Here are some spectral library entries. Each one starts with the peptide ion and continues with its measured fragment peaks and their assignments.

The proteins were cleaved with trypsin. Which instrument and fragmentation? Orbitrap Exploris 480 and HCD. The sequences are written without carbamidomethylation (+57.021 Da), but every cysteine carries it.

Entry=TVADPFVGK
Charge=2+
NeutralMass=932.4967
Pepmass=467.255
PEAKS
mass_to_charge 834.434; height 23,
mass_to_charge 774.425; height 40,
mass_to_charge 764.390; height 115,
mass_to_charge 733.385; height 203; annotation y7,
mass_to_charge 720.377; height 54,
mass_to_charge 673.349; height 23,
mass_to_charge 662.347; height 32; annotation y6,
mass_to_charge 650.346; height 34,
mass_to_charge 643.390; height 40,
mass_to_charge 620.309; height 33,
mass_to_charge 601.308; height 69,
mass_to_charge 587.284; height 26,
mass_to_charge 547.320; height 305; annotation y5,
mass_to_charge 531.267; height 24,
mass_to_charge 530.253; height 55,
mass_to_charge 431.186; height 68; annotation internal ADPF,
mass_to_charge 403.194; height 31,
mass_to_charge 360.152; height 31; annotation internal DPF,
mass_to_charge 344.195; height 54; annotation internal PFV,
mass_to_charge 317.215; height 25,
mass_to_charge 303.201; height 101; annotation y3,
mass_to_charge 284.122; height 38; annotation internal ADP,
mass_to_charge 260.195; height 30,
mass_to_charge 245.127; height 113; annotation internal PF,
mass_to_charge 244.128; height 29,
mass_to_charge 235.108; height 26,
mass_to_charge 226.119; height 22,
mass_to_charge 217.132; height 52; annotation internal PF-28,
mass_to_charge 215.137; height 50,
mass_to_charge 211.106; height 37,
mass_to_charge 207.111; height 32,
mass_to_charge 204.133; height 76; annotation y2,
mass_to_charge 201.122; height 217; annotation b2,
mass_to_charge 200.138; height 25,
mass_to_charge 199.179; height 60,
mass_to_charge 197.127; height 31,
mass_to_charge 187.143; height 82,
mass_to_charge 187.107; height 25; annotation y2-17,
mass_to_charge 186.122; height 26; annotation y2-18,
mass_to_charge 185.163; height 53,
mass_to_charge 183.147; height 25,
mass_to_charge 183.112; height 164; annotation b2-18,
mass_to_charge 175.118; height 99,
mass_to_charge 173.127; height 1000; annotation a2,
mass_to_charge 171.112; height 106; annotation internal VA,
mass_to_charge 169.132; height 38,
mass_to_charge 169.096; height 23,
mass_to_charge 159.110; height 28,
mass_to_charge 159.091; height 34,
mass_to_charge 159.075; height 61,
mass_to_charge 157.132; height 45,
mass_to_charge 155.117; height 37,
mass_to_charge 155.080; height 25,
mass_to_charge 147.112; height 136; annotation y1,
mass_to_charge 143.117; height 324; annotation internal VA-28,
mass_to_charge 136.075; height 153,
mass_to_charge 131.080; height 85,
mass_to_charge 130.086; height 70; annotation y1-17,
mass_to_charge 129.101; height 484; annotation y1-18,
mass_to_charge 129.065; height 28,
mass_to_charge 128.106; height 49,
mass_to_charge 127.086; height 27,
mass_to_charge 120.080; height 234; annotation imm(F),
mass_to_charge 110.070; height 119
Match confidence: 0.99

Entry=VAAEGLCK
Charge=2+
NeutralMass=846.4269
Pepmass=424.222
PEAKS
mass_to_charge 749.339; height 257,
mass_to_charge 748.366; height 432; annotation y7,
mass_to_charge 677.327; height 527; annotation y6,
mass_to_charge 648.321; height 77,
mass_to_charge 647.323; height 74,
mass_to_charge 645.393; height 376,
mass_to_charge 621.295; height 254,
mass_to_charge 618.281; height 355,
mass_to_charge 606.291; height 252; annotation y5,
mass_to_charge 588.372; height 95,
mass_to_charge 588.275; height 77; annotation y5-18,
mass_to_charge 524.246; height 84,
mass_to_charge 517.338; height 162,
mass_to_charge 503.262; height 152,
mass_to_charge 477.248; height 369; annotation y4,
mass_to_charge 416.288; height 102,
mass_to_charge 409.218; height 122,
mass_to_charge 391.723; height 76,
mass_to_charge 386.206; height 110,
mass_to_charge 351.146; height 120,
mass_to_charge 343.197; height 79,
mass_to_charge 310.114; height 225,
mass_to_charge 307.143; height 649; annotation y2,
mass_to_charge 304.118; height 393,
mass_to_charge 289.132; height 76; annotation y2-18,
mass_to_charge 288.204; height 109,
mass_to_charge 262.151; height 108,
mass_to_charge 260.197; height 254,
mass_to_charge 258.146; height 123,
mass_to_charge 258.109; height 143; annotation internal AEG,
mass_to_charge 249.160; height 160,
mass_to_charge 247.107; height 106,
mass_to_charge 242.076; height 147,
mass_to_charge 203.121; height 237,
mass_to_charge 203.066; height 127,
mass_to_charge 201.123; height 128,
mass_to_charge 201.088; height 74,
mass_to_charge 197.128; height 91,
mass_to_charge 185.056; height 171,
mass_to_charge 184.071; height 107,
mass_to_charge 183.113; height 78,
mass_to_charge 175.119; height 574,
mass_to_charge 175.071; height 599,
mass_to_charge 173.129; height 206,
mass_to_charge 173.093; height 115,
mass_to_charge 171.149; height 85,
mass_to_charge 171.113; height 698; annotation b2,
mass_to_charge 158.092; height 74,
mass_to_charge 157.061; height 82,
mass_to_charge 155.118; height 319,
mass_to_charge 155.082; height 99,
mass_to_charge 147.113; height 758; annotation y1,
mass_to_charge 143.118; height 994; annotation a2,
mass_to_charge 143.081; height 115,
mass_to_charge 136.076; height 424,
mass_to_charge 133.043; height 133; annotation imm(C(cam)),
mass_to_charge 130.086; height 334; annotation y1-17,
mass_to_charge 130.050; height 208,
mass_to_charge 129.102; height 1000; annotation y1-18,
mass_to_charge 129.066; height 89,
mass_to_charge 120.081; height 251,
mass_to_charge 115.087; height 107,
mass_to_charge 115.050; height 84,
mass_to_charge 110.071; height 309
Match confidence: 0.99

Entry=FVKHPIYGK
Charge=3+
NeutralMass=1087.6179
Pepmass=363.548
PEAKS
mass_to_charge 732.355; height 30,
mass_to_charge 617.338; height 20,
mass_to_charge 614.325; height 49,
mass_to_charge 611.272; height 29,
mass_to_charge 599.388; height 57,
mass_to_charge 579.253; height 309,
mass_to_charge 577.334; height 81; annotation y5,
mass_to_charge 561.239; height 37,
mass_to_charge 522.233; height 99,
mass_to_charge 514.287; height 20,
mass_to_charge 494.290; height 42; annotation b4-18,
mass_to_charge 486.306; height 53,
mass_to_charge 480.279; height 33; annotation y4,
mass_to_charge 478.267; height 22,
mass_to_charge 464.209; height 51,
mass_to_charge 435.200; height 23,
mass_to_charge 374.212; height 48,
mass_to_charge 373.221; height 33,
mass_to_charge 367.196; height 84; annotation y3,
mass_to_charge 357.698; height 21; annotation y6(2+),
mass_to_charge 347.721; height 29,
mass_to_charge 289.171; height 44; annotation y5(2+),
mass_to_charge 288.118; height 36,
mass_to_charge 280.165; height 22,
mass_to_charge 272.172; height 53,
mass_to_charge 249.098; height 25,
mass_to_charge 244.166; height 25,
mass_to_charge 240.133; height 25,
mass_to_charge 233.165; height 28,
mass_to_charge 231.124; height 127,
mass_to_charge 221.105; height 29,
mass_to_charge 219.149; height 62; annotation a2,
mass_to_charge 213.088; height 32,
mass_to_charge 211.143; height 36; annotation internal PI,
mass_to_charge 205.097; height 52,
mass_to_charge 204.135; height 59; annotation y2,
mass_to_charge 201.123; height 28,
mass_to_charge 199.180; height 29,
mass_to_charge 199.107; height 19,
mass_to_charge 197.128; height 25,
mass_to_charge 195.075; height 60,
mass_to_charge 187.107; height 20; annotation y2-17,
mass_to_charge 186.123; height 22; annotation y2-18,
mass_to_charge 185.164; height 19,
mass_to_charge 183.149; height 54; annotation internal PI-28,
mass_to_charge 177.102; height 58,
mass_to_charge 175.119; height 164,
mass_to_charge 173.129; height 20,
mass_to_charge 173.092; height 49,
mass_to_charge 171.112; height 21,
mass_to_charge 159.076; height 28,
mass_to_charge 158.093; height 28,
mass_to_charge 157.134; height 30,
mass_to_charge 147.112; height 150; annotation y1,
mass_to_charge 143.118; height 56,
mass_to_charge 136.075; height 180; annotation imm(Y),
mass_to_charge 131.080; height 39,
mass_to_charge 130.086; height 109; annotation y1-17,
mass_to_charge 129.102; height 607; annotation y1-18,
mass_to_charge 120.080; height 1000; annotation imm(F),
mass_to_charge 115.087; height 20,
mass_to_charge 113.071; height 31,
mass_to_charge 112.087; height 19,
mass_to_charge 110.071; height 214; annotation imm(H)
Match confidence: 0.99

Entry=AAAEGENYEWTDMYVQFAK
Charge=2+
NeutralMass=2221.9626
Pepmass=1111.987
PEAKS
mass_to_charge 1881.811; height 176,
mass_to_charge 1695.739; height 208,
mass_to_charge 1694.758; height 213; annotation y13,
mass_to_charge 1650.719; height 159,
mass_to_charge 1580.697; height 292; annotation y12,
mass_to_charge 1438.633; height 1000,
mass_to_charge 1418.633; height 505; annotation y11 isotope,
mass_to_charge 1417.630; height 491; annotation y11,
mass_to_charge 1399.628; height 123; annotation y11-18,
mass_to_charge 1367.600; height 660,
mass_to_charge 1288.593; height 809; annotation y10,
mass_to_charge 1254.511; height 327,
mass_to_charge 1236.508; height 201,
mass_to_charge 1141.435; height 260,
mass_to_charge 1123.425; height 149,
mass_to_charge 1102.516; height 738; annotation y9,
mass_to_charge 1001.477; height 369; annotation y8,
mass_to_charge 887.430; height 160,
mass_to_charge 886.447; height 331; annotation y7,
mass_to_charge 826.313; height 121,
mass_to_charge 806.336; height 167; annotation b8,
mass_to_charge 780.325; height 133,
mass_to_charge 755.406; height 320; annotation y6,
mass_to_charge 679.271; height 163,
mass_to_charge 597.302; height 124,
mass_to_charge 592.342; height 440; annotation y5,
mass_to_charge 575.205; height 133,
mass_to_charge 569.269; height 192,
mass_to_charge 529.223; height 185; annotation b6,
mass_to_charge 498.229; height 415,
mass_to_charge 493.274; height 629; annotation y4,
mass_to_charge 476.250; height 298; annotation y4-17,
mass_to_charge 475.262; height 205; annotation y4-18,
mass_to_charge 458.184; height 138,
mass_to_charge 407.155; height 134; annotation internal ENY,
mass_to_charge 400.174; height 174; annotation b5,
mass_to_charge 399.163; height 511,
mass_to_charge 371.171; height 201,
mass_to_charge 365.216; height 360; annotation y3,
mass_to_charge 343.156; height 176; annotation b4,
mass_to_charge 329.144; height 147; annotation internal AAEG,
mass_to_charge 315.164; height 134; annotation a4,
mass_to_charge 301.113; height 190; annotation internal GEN,
mass_to_charge 284.123; height 199,
mass_to_charge 278.112; height 134; annotation internal NY,
mass_to_charge 272.124; height 154; annotation internal AAE,
mass_to_charge 258.108; height 284; annotation internal AEG,
mass_to_charge 228.133; height 143; annotation internal VQ,
mass_to_charge 227.102; height 125,
mass_to_charge 218.150; height 261; annotation y2,
mass_to_charge 214.117; height 575; annotation b3,
mass_to_charge 213.086; height 315,
mass_to_charge 201.123; height 171; annotation y2-17,
mass_to_charge 201.086; height 353; annotation internal AE,
mass_to_charge 187.071; height 128; annotation internal EG,
mass_to_charge 169.096; height 358,
mass_to_charge 159.091; height 402; annotation imm(W),
mass_to_charge 147.113; height 352; annotation y1,
mass_to_charge 143.081; height 725; annotation b2,
mass_to_charge 136.075; height 402; annotation imm(Y),
mass_to_charge 130.086; height 166; annotation y1-17,
mass_to_charge 129.102; height 350; annotation y1-18,
mass_to_charge 120.080; height 233; annotation imm(F),
mass_to_charge 115.086; height 190; annotation a2
Match confidence: 0.99

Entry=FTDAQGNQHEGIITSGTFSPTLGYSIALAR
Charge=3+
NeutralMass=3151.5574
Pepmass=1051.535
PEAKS
mass_to_charge 1640.875; height 97; annotation y16,
mass_to_charge 1542.754; height 90,
mass_to_charge 1445.717; height 128; annotation b28-17(2+),
mass_to_charge 1412.643; height 144,
mass_to_charge 1411.661; height 205; annotation b13,
mass_to_charge 1395.744; height 234; annotation y13,
mass_to_charge 1352.686; height 121,
mass_to_charge 1351.703; height 102,
mass_to_charge 1316.673; height 334,
mass_to_charge 1314.668; height 112,
mass_to_charge 1298.591; height 195; annotation b12,
mass_to_charge 1248.690; height 433; annotation y12,
mass_to_charge 1226.620; height 158,
mass_to_charge 1220.604; height 83,
mass_to_charge 1186.567; height 156,
mass_to_charge 1185.476; height 92; annotation b11,
mass_to_charge 1161.657; height 1000; annotation y11,
mass_to_charge 1142.570; height 98,
mass_to_charge 1070.495; height 97,
mass_to_charge 1064.598; height 99; annotation y10,
mass_to_charge 1042.019; height 228,
mass_to_charge 1034.489; height 146,
mass_to_charge 1033.511; height 137,
mass_to_charge 1030.480; height 79,
mass_to_charge 1029.512; height 120,
mass_to_charge 999.446; height 94; annotation b9,
mass_to_charge 998.506; height 116,
mass_to_charge 997.459; height 84,
mass_to_charge 971.460; height 86,
mass_to_charge 969.468; height 83,
mass_to_charge 963.549; height 155; annotation y9,
mass_to_charge 922.425; height 78,
mass_to_charge 904.449; height 90,
mass_to_charge 890.487; height 78,
mass_to_charge 852.448; height 89,
mass_to_charge 850.479; height 447; annotation y8,
mass_to_charge 793.457; height 111; annotation y7,
mass_to_charge 705.328; height 79,
mass_to_charge 689.322; height 82,
mass_to_charge 630.386; height 78; annotation y6,
mass_to_charge 581.340; height 84; annotation y11(2+),
mass_to_charge 563.244; height 88; annotation b5,
mass_to_charge 560.277; height 114,
mass_to_charge 430.277; height 87; annotation y4,
mass_to_charge 364.150; height 124; annotation b3,
mass_to_charge 318.143; height 96,
mass_to_charge 249.123; height 116; annotation b2,
mass_to_charge 245.130; height 141,
mass_to_charge 243.133; height 94,
mass_to_charge 221.128; height 89; annotation a2,
mass_to_charge 201.123; height 119; annotation internal SI,
mass_to_charge 200.139; height 87,
mass_to_charge 199.106; height 82; annotation internal PT,
mass_to_charge 175.118; height 298; annotation y1,
mass_to_charge 171.112; height 101; annotation internal GI,
mass_to_charge 169.133; height 90,
mass_to_charge 159.091; height 161,
mass_to_charge 147.112; height 128,
mass_to_charge 136.075; height 272; annotation imm(Y),
mass_to_charge 129.101; height 234,
mass_to_charge 120.080; height 412; annotation imm(F),
mass_to_charge 116.895; height 167,
mass_to_charge 116.840; height 183,
mass_to_charge 110.071; height 117; annotation imm(H)
Match confidence: 0.90

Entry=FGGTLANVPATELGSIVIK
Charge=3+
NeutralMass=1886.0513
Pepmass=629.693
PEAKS
mass_to_charge 1127.664; height 335; annotation y11,
mass_to_charge 1063.503; height 135,
mass_to_charge 999.506; height 137,
mass_to_charge 959.570; height 198; annotation y9,
mass_to_charge 934.457; height 161,
mass_to_charge 870.458; height 143,
mass_to_charge 858.518; height 176; annotation y8,
mass_to_charge 761.390; height 202,
mass_to_charge 760.399; height 236; annotation b8,
mass_to_charge 751.385; height 112,
mass_to_charge 743.848; height 111,
mass_to_charge 743.365; height 190; annotation b8-17,
mass_to_charge 742.389; height 118; annotation b8-18,
mass_to_charge 729.492; height 223; annotation y7,
mass_to_charge 692.342; height 120,
mass_to_charge 689.351; height 128,
mass_to_charge 661.324; height 159; annotation b7,
mass_to_charge 645.301; height 126,
mass_to_charge 644.306; height 190; annotation b7-17,
mass_to_charge 617.399; height 113,
mass_to_charge 616.403; height 423; annotation y6,
mass_to_charge 601.287; height 238,
mass_to_charge 600.783; height 159,
mass_to_charge 593.266; height 179,
mass_to_charge 568.784; height 123,
mass_to_charge 564.335; height 125; annotation y11(2+),
mass_to_charge 555.324; height 143; annotation y11-18(2+),
mass_to_charge 530.264; height 121,
mass_to_charge 529.276; height 209; annotation b6-18,
mass_to_charge 512.268; height 132; annotation internal PATEL,
mass_to_charge 476.250; height 113; annotation b5,
mass_to_charge 399.188; height 144; annotation internal PATE,
mass_to_charge 357.214; height 196; annotation internal GSIV,
mass_to_charge 345.153; height 115; annotation b4-18,
mass_to_charge 286.140; height 142,
mass_to_charge 260.196; height 198; annotation y2,
mass_to_charge 258.144; height 150; annotation internal LGS,
mass_to_charge 254.149; height 219,
mass_to_charge 252.133; height 156,
mass_to_charge 244.164; height 145,
mass_to_charge 240.133; height 119; annotation internal LGS-18,
mass_to_charge 215.138; height 110,
mass_to_charge 201.123; height 158,
mass_to_charge 201.086; height 135,
mass_to_charge 197.128; height 114,
mass_to_charge 187.107; height 116,
mass_to_charge 187.070; height 254,
mass_to_charge 186.086; height 131,
mass_to_charge 185.164; height 192,
mass_to_charge 185.127; height 128,
mass_to_charge 175.118; height 256,
mass_to_charge 173.127; height 133,
mass_to_charge 169.096; height 295,
mass_to_charge 159.091; height 371,
mass_to_charge 157.133; height 154,
mass_to_charge 147.112; height 371; annotation y1,
mass_to_charge 145.097; height 184,
mass_to_charge 143.117; height 148,
mass_to_charge 141.101; height 243,
mass_to_charge 136.075; height 437,
mass_to_charge 130.086; height 164; annotation y1-17,
mass_to_charge 129.101; height 489; annotation y1-18,
mass_to_charge 120.080; height 1000; annotation imm(F),
mass_to_charge 110.071; height 352
Match confidence: 0.99